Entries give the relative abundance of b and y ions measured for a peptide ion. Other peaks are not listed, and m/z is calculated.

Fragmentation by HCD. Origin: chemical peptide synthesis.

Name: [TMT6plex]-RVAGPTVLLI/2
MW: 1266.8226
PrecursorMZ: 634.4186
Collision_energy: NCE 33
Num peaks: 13
132.102 1 y1
245.186 11 y2
406.253 5 b6^2+
455.787 35 b7^2+
512.329 100 b8^2+
556.377 1 b3
568.871 57 b9^2+
613.398 1 b4
811.499 2 b6
882.566 3 y9
910.567 8 b7
1023.651 11 b8
1136.735 1 b9

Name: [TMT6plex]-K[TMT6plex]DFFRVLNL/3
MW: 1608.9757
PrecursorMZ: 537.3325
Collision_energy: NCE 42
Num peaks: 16
132.102 8 y1
246.145 11 y2
294.218 7 b1^2+
351.731 100 b2^2+
425.265 50 b3^2+
498.800 34 b4^2+
576.850 8 b5^2+
614.398 7 y5
626.384 5 b6^2+
682.926 4 b7^2+
702.455 3 b2
739.948 1 b8^2+
761.467 4 y6
908.535 23 y7
996.592 3 b4
1023.562 7 y8

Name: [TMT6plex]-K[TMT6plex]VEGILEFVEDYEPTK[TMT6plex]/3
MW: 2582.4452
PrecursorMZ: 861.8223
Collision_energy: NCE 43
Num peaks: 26
287.692 5 y3^2+
294.218 6 b1^2+
343.752 5 b2^2+
376.276 44 y1
408.273 30 b3^2+
436.784 61 b4^2+
477.323 25 y2
493.326 75 b5^2+
549.868 60 b6^2+
574.376 96 y3
587.428 17 b1
614.389 100 b7^2+
687.924 20 b8^2+
703.419 9 y4
737.458 2 b9^2+
801.979 1 b10^2+
815.539 7 b3
859.492 3 b11^2+
866.482 8 y5
872.561 15 b4
981.509 3 y6
985.645 11 b5
1098.729 5 b6
1110.552 3 y7
1227.771 8 b7
1374.840 2 b8

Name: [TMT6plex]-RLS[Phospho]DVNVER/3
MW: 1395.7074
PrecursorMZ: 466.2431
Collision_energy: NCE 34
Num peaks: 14
175.119 100 y1
193.639 32 b1^2+
250.181 5 b2^2+
259.140 3 y4^2+
304.162 15 y2
386.271 7 b1
391.194 30 b4^2+
440.728 12 b5^2+
497.750 35 b6^2+
517.273 70 y4
547.284 8 b7^2+
611.805 8 b8^2+
616.341 66 y5
731.368 23 y6

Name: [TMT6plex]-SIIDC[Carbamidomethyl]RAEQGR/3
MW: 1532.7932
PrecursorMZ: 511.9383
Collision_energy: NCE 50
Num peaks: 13
175.119 44 y1
232.140 16 y2
317.202 100 b1
358.694 2 y6^2+
360.199 32 y3
430.286 63 b2
438.709 18 y7^2+
487.768 3 b6^2+
489.242 32 y4
543.370 15 b3
560.279 43 y5
658.397 28 b4
818.428 2 b5

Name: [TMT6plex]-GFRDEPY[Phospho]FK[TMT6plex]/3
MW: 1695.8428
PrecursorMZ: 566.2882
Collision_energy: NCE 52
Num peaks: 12
287.192 61 b1
295.684 33 b3^2+
353.198 72 b4^2+
376.276 100 y1
417.719 14 b5^2+
434.260 54 b2
466.245 10 b6^2+
523.344 54 y2
590.361 5 b3
705.388 9 b4
766.374 9 y3
863.427 7 y4

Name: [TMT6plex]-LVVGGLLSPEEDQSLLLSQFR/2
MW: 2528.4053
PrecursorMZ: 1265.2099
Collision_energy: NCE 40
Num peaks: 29
175.119 13 y1
322.187 5 y2
343.254 100 b1
442.323 88 b2
450.246 4 y3
537.278 11 y4
541.391 35 b3
598.413 19 b4
650.362 8 y5
655.434 46 b5
763.446 8 y6
768.518 41 b6
876.530 6 y7
881.602 29 b7
963.562 8 y8
968.634 29 b8
1091.621 63 y9
1194.729 3 b10
1206.648 12 y10
1323.772 2 b11
1335.690 10 y11
1438.799 4 b12
1464.733 3 y12
1561.786 26 y13
1648.818 15 y14
1761.902 9 y15
1874.986 2 y16
1932.007 4 y17
1989.029 13 y18

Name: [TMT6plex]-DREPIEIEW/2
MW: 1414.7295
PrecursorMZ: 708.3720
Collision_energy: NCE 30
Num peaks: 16
205.097 12 y1
334.140 4 y2
345.197 7 b1
420.742 6 b5^2+
447.224 1 y3
485.264 48 b6^2+
501.298 3 b2
541.806 26 b7^2+
606.327 100 b8^2+
630.341 6 b3
786.403 3 y6
840.478 3 b5
969.520 13 b6
1071.547 4 y8
1082.604 7 b7
1211.647 8 b8